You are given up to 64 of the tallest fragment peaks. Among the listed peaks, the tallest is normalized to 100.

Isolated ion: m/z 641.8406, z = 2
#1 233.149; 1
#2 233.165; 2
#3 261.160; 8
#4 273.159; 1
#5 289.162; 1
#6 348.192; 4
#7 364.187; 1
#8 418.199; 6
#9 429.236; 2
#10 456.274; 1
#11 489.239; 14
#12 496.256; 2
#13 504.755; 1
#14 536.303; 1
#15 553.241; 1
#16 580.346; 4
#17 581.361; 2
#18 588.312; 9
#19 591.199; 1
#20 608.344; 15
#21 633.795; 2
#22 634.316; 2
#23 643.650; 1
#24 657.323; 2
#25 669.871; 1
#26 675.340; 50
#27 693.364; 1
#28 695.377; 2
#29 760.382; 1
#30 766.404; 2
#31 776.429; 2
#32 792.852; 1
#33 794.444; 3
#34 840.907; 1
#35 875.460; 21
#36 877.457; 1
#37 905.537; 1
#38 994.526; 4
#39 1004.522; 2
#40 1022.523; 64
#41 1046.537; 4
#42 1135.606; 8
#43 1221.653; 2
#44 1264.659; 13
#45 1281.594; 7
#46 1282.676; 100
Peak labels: 1282.676 [p] | 1022.523 [y8] | 675.340 [y6] | 875.460 [y7] | 608.344 [b4] | 489.239 [y4] | 588.312 [y5] | 1135.606 [y9] | 261.160 [b2] | 418.199 [y3] | 348.192 [b5++] | 580.346 [a4] | 994.526 [b8] | 794.444 [b6] | 776.429 [b6-H2O] | 233.165 [a2] | 657.323 [y6-H2O] | 1004.522 [y8-H2O] | 695.377 [b5] | 289.162 [y2]
Peptide call: FLFK(lac)SVAENR
Probability: 90%
Modifications: lactylation on K4; Elemental formula: C59H91N15O17; Monoisotopic mass: 1281.6717 Da; Matched intensity: 85%; Bonds covered: 8 of 9; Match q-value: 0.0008; Stretches of unproven order: N9-R10

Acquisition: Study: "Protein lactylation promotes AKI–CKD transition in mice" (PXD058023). Biological source: Mus musculus. Recorded for this sample: material: kidney. Enzyme used for proteolysis: trypsin. Run on timsTOF Pro. Note that fragments of known charge are reported as if singly charged.